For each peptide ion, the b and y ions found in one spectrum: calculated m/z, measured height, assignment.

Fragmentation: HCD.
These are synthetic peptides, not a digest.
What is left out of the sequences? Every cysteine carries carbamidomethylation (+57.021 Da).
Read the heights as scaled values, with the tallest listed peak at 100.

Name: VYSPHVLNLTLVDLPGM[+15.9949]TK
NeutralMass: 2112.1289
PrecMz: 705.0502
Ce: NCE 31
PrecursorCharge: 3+
moz: [147.113, 248.160, 263.139, 275.139, 331.681, 350.171, 395.196, 452.217, 455.743, 495.270, 512.285, 545.794, 549.270, 562.809, 584.283, 619.351, 662.354, 683.351, 726.398, 777.381, 796.435, 833.963, 876.450, 882.490, 910.478, 989.534, 1007.538, 1023.562, 1090.581, 1124.610, 1237.694, 1451.789]
h: [4, 3, 14, 4, 2, 4, 3, 6, 3, 1, 3, 2, 100, 6, 7, 3, 29, 11, 1, 51, 8, 1, 29, 2, 15, 12, 6, 14, 4, 14, 6, 3]
annotation: ["y1", "y2", "b2", "y5(2+)", "y6(2+)", "b3", "y3", "y4", "b8(2+)", "y9(2+)", "b9(2+)", "y10(2+)", "y5", "b10(2+)", "b5", "b11(2+)", "y6", "b6", "b13(2+)", "y7", "b7", "y15(2+)", "y8", "y16(2+)", "b8", "y9", "y18(2+)", "b9", "y10", "b10", "b11", "b13"]

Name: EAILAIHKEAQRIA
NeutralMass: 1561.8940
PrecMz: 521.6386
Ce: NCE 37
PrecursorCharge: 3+
moz: [201.087, 203.139, 314.171, 359.240, 408.240, 476.770, 487.299, 533.312, 558.336, 568.830, 625.372, 681.914, 687.378, 717.433, 815.473, 952.532, 1065.616, 1136.653]
h: [20, 2, 4, 4, 9, 100, 6, 24, 26, 51, 52, 11, 56, 3, 61, 26, 3, 3]
annotation: ["b2", "y2", "b3", "y3", "y7(2+)", "y8(2+)", "y4", "y9(2+)", "y5", "y10(2+)", "y11(2+)", "y12(2+)", "y6", "y13(2+)", "y7", "y8", "y9", "y10"]

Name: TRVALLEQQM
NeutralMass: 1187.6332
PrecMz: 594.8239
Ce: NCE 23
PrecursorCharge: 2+
moz: [150.058, 278.117, 392.240, 406.175, 428.262, 456.269, 520.298, 535.218, 541.346, 648.302, 654.430, 761.386, 783.472, 911.531, 1039.589]
h: [22, 49, 17, 22, 18, 30, 70, 16, 51, 16, 100, 11, 94, 78, 24]
annotation: ["y1", "y2", "b7(2+)", "y3", "b4", "b8(2+)", "b9(2+)", "y4", "b5", "y5", "b6", "y6", "b7", "b8", "b9"]

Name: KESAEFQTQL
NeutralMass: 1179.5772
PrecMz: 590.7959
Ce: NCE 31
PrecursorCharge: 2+
moz: [132.102, 258.145, 260.160, 345.177, 346.666, 361.208, 410.695, 416.214, 461.219, 489.267, 545.257, 692.325, 820.384, 921.431, 1049.490]
h: [29, 14, 24, 14, 9, 18, 9, 16, 23, 4, 100, 86, 86, 35, 17]
annotation: ["y1", "b2", "y2", "b3", "b6(2+)", "y3", "b7(2+)", "b4", "b8(2+)", "y4", "b5", "b6", "b7", "b8", "b9"]

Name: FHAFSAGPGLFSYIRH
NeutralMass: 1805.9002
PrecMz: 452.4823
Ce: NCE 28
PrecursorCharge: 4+
moz: [156.077, 213.135, 285.135, 294.666, 295.640, 312.178, 331.158, 338.182, 356.172, 359.669, 363.866, 382.873, 411.716, 425.262, 468.259, 496.769, 503.240, 545.296, 573.806, 588.325, 590.272, 609.325, 661.309, 675.357, 718.331, 822.426, 872.405, 935.510, 992.531]
h: [54, 1, 29, 4, 3, 12, 4, 4, 23, 2, 100, 16, 27, 25, 10, 44, 8, 56, 21, 20, 19, 4, 9, 41, 18, 37, 2, 6, 11]
annotation: ["y1", "y3(2+)", "b2", "y4(2+)", "b5(2+)", "y2", "b6(2+)", "y5(2+)", "b3", "b7(2+)", "y9(3+)", "y10(3+)", "y6(2+)", "y3", "y7(2+)", "y8(2+)", "b4", "y9(2+)", "y10(2+)", "y4", "b5", "y11(2+)", "b6", "y5", "b7", "y6", "b9", "y7", "y8"]

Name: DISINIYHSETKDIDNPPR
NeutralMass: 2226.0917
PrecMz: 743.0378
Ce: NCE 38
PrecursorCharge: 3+
moz: [175.119, 229.118, 272.172, 316.150, 369.224, 477.754, 483.267, 543.277, 598.294, 636.315, 637.307, 704.844, 711.378, 786.376, 826.405, 842.918, 899.940, 954.500, 956.484, 999.998, 1055.548, 1056.540, 1184.591, 1271.623, 1273.606, 1408.682, 1571.745]
h: [9, 38, 6, 22, 39, 2, 100, 2, 14, 5, 2, 19, 27, 12, 23, 5, 8, 9, 5, 7, 14, 8, 12, 31, 7, 12, 5]
annotation: ["y1", "b2", "y2", "b3", "y3", "y8(2+)", "y4", "b5", "y5", "y11(2+)", "b11(2+)", "y12(2+)", "y6", "y13(2+)", "y7", "y14(2+)", "y15(2+)", "y8", "b8", "y17(2+)", "y9", "y18(2+)", "y10", "y11", "b11", "y12", "y13"]

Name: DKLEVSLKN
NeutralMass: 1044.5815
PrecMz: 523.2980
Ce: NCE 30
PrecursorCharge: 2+
moz: [133.061, 244.129, 261.156, 357.213, 374.240, 457.271, 461.272, 465.785, 560.340, 585.324, 672.356, 689.383, 785.440, 802.467, 913.535]
h: [85, 56, 100, 33, 8, 31, 33, 33, 23, 26, 15, 64, 44, 79, 18]
annotation: ["y1", "b2", "y2", "b3", "y3", "b8(2+)", "y4", "y8(2+)", "y5", "b5", "b6", "y6", "b7", "y7", "b8"]

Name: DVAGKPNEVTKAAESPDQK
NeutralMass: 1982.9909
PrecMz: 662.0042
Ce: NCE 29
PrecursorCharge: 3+
moz: [147.113, 215.103, 275.171, 286.140, 343.161, 390.198, 471.256, 487.251, 537.775, 574.283, 605.825, 641.344, 703.326, 705.865, 749.381, 757.378, 774.363, 811.394, 821.426, 845.400, 849.936, 855.421, 885.455, 910.463, 919.450, 973.495, 1011.511, 1074.543]
h: [14, 54, 43, 14, 11, 4, 7, 36, 11, 25, 18, 7, 14, 7, 11, 100, 32, 18, 11, 46, 36, 39, 64, 14, 7, 11, 14, 11]
annotation: ["y1", "b2", "y2", "b3", "b4", "y3", "b5", "y4", "y10(2+)", "y5", "b12(2+)", "b13(2+)", "y6", "b14(2+)", "b15(2+)", "y14(2+)", "y7", "b8", "y15(2+)", "y8", "y16(2+)", "b17(2+)", "y17(2+)", "b9", "b18(2+)", "y9", "b10", "y10"]

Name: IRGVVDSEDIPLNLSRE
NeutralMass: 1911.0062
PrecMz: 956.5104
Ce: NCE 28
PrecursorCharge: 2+
moz: [640.378, 941.541, 971.479, 1272.643]
h: [100, 100, 100, 67]
annotation: ["b6", "y8", "b9", "y11"]

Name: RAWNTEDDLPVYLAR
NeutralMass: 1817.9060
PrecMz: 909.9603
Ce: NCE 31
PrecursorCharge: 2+
moz: [175.119, 228.146, 246.156, 359.240, 494.710, 522.303, 528.268, 551.252, 599.778, 649.312, 718.425, 730.844, 758.358, 831.509, 873.385, 946.536, 988.412, 1061.563, 1101.496, 1190.605, 1291.653, 1297.617, 1405.696, 1460.680, 1573.765, 1591.775, 1644.802, 1662.812]
h: [28, 3, 4, 4, 3, 1, 3, 4, 8, 3, 12, 3, 8, 100, 45, 42, 88, 8, 19, 3, 3, 11, 3, 6, 3, 3, 8, 4]
annotation: ["y1", "b2", "y2", "y3", "b8(2+)", "y4", "b4", "b9(2+)", "b10(2+)", "b11(2+)", "y6", "b12(2+)", "b6", "y7", "b7", "y8", "b8", "y9", "b9", "y10", "y11", "b11", "y12", "b12", "b13", "y13", "b14", "y14"]